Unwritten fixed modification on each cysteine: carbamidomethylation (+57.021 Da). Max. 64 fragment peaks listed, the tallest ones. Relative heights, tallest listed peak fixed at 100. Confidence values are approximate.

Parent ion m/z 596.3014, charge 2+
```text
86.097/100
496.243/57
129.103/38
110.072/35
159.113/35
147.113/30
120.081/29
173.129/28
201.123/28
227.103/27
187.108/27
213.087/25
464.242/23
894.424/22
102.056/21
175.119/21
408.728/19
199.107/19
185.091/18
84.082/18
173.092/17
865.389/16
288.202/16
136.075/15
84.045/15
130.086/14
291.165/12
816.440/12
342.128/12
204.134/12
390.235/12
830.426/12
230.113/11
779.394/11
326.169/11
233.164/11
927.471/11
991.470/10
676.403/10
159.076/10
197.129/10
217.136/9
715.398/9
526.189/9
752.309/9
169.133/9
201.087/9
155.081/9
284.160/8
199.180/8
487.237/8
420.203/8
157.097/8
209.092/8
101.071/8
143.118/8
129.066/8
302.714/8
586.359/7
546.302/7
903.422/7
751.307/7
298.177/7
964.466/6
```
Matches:
1. LSPDELM(ox)VSGK, 99%
Elemental formula: C50H86N12O19S
Calculated mass: 1190.5853 Da
Mass error: +2.5 ppm
Intensity explained: 50%
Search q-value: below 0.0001
Source protein: Transthyretin-like family protein (ttr-8, Q95Y93)
Protein positions: 49-59
Taxon: Caenorhabditis elegans
Observed mass: 1190.588 Da
Explained peaks: imm. L/I at 86.097, y9++ at 496.243, y1-H2O at 129.103, y1 at 147.113, a2 at 173.129, b2 at 201.123, y2-NH3 at 187.108, y9-CH4SO++ at 464.242, y8 at 894.424, imm. E at 102.056, imm. K-NH3 at 84.082, imm. E-H2O at 84.045, y1-NH3 at 130.086, y3 at 291.165, internal PDE at 342.128, y2 at 204.134, y4 at 390.235, y8-CH4SO at 830.426, y7 at 779.394, y9 at 991.470, y7-CH4SO at 715.398, y9-H2O++ at 487.237, y6-CH4SO at 586.359, b3 at 298.177

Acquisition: Species in the dataset: Caenorhabditis elegans and Homo sapiens. Proteins were subjected to digestion with trypsin. For these measurements the instrument was Q Exactive HF and fragmentation was done by HCD.